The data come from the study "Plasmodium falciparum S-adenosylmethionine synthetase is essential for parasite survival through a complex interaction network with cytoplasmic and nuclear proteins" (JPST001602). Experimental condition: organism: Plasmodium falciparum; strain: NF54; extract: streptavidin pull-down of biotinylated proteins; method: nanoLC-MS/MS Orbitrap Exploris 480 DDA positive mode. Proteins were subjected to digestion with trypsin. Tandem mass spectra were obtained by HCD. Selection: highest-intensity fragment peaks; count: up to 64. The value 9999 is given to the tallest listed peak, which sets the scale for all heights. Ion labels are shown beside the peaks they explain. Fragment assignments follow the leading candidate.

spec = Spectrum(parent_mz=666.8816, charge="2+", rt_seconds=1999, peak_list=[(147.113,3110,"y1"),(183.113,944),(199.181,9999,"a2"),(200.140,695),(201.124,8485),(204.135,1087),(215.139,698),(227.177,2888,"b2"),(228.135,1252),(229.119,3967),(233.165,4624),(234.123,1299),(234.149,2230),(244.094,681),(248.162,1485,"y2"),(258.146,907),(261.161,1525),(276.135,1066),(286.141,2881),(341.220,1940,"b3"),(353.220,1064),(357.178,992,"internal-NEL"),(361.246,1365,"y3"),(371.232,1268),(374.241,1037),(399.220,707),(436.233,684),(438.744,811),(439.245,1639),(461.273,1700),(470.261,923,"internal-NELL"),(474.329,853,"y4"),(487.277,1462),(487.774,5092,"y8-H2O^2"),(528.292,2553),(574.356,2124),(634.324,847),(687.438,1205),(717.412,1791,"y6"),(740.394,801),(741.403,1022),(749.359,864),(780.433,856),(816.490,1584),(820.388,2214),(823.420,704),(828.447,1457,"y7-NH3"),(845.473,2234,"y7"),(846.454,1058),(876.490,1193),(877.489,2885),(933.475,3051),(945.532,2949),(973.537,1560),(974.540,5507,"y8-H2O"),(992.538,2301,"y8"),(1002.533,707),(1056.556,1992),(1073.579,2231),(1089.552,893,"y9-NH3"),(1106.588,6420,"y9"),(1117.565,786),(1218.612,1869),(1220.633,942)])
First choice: LINFQNELLTK
Conf.: firm, 99%
Competing matches: n/a
Modified residues: none
Elemental formula: C61H101N15O18
Theoretical neutral mass: 1331.7449 Da
Precursor mass error: +2.8 ppm
Bonds covered: 8 of 10